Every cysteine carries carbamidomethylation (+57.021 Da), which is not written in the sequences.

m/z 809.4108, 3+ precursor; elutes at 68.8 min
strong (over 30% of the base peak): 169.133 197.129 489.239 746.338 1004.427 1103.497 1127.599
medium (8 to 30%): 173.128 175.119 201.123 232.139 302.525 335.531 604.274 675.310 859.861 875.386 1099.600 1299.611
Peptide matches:
1. IDDRGKLSLEPVVEEAADQEGR (good, 90%)
Mods: none; Theoretical neutral mass: 2425.2085 Da; Mass error: +0.9 ppm; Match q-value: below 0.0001; Neutral mass: 2425.211 Da
What each peak is: 175.119: y1 | 232.139: y2 | 489.239: y4 | 604.274: y5 | 675.310: y6 | 746.338: y7 | 875.386: y8 | 1004.427: y9 | 1103.497: y10 | 1299.611: y12 | 1127.599: b10 | 201.123: a2 | 169.133: int PV-CO | 197.129: int PV

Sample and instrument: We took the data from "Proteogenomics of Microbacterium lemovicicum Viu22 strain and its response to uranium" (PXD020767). Organism: Microbacterium sp. LEw-1055. Sample conditions: strain: Viu22. The protein sample was treated with trypsin for digestion. MS/MS acquired on Q Exactive HF.